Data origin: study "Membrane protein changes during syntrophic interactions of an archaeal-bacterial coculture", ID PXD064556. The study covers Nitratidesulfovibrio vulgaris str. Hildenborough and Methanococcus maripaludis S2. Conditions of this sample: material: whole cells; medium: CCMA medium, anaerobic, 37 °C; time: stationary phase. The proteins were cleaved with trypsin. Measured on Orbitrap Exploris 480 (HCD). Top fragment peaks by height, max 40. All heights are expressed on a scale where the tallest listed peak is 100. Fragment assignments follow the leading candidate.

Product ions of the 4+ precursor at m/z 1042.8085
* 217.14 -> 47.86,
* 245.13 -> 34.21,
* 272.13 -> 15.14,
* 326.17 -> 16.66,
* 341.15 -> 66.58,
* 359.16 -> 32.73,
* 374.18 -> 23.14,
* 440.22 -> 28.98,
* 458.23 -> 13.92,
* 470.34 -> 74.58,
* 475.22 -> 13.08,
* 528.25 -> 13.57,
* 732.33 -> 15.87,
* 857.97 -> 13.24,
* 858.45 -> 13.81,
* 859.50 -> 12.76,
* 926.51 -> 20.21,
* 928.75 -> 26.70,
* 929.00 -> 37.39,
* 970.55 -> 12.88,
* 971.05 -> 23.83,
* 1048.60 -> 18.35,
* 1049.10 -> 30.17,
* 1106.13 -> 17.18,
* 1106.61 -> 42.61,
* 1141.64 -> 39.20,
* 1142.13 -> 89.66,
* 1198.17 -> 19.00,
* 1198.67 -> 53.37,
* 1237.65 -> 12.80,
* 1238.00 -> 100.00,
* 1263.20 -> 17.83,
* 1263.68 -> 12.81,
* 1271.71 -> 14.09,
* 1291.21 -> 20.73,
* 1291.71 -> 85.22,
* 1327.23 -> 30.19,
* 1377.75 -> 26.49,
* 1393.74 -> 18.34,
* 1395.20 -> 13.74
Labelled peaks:
859.50: y8
1271.71: y12
1237.65: y33^3+
272.13: b3
359.16: b4
458.23: b5
341.15: b4-18
440.22: b5-18
Putative peptide: GDVSVPVEMDKILPEKIQEMSLEEISGIELIQGNKTAK (confidence 30%); else GDVSVPVEMDKIIPEKIQEMSLEEISGIELIQGNKTAK (confidence 30%); else other (confidence 40%)
The sequence fits with Ile and with Leu.
Measured neutral mass: 4167.205 Da
Likely co-fragmented peptide: MLETAGEIADGVLINASNPKDFEAAVPLIK, 3+, precursor 1042.89. Ions: b2 245.13, b3 374.18, y4 470.34, b4 475.22, b7 732.33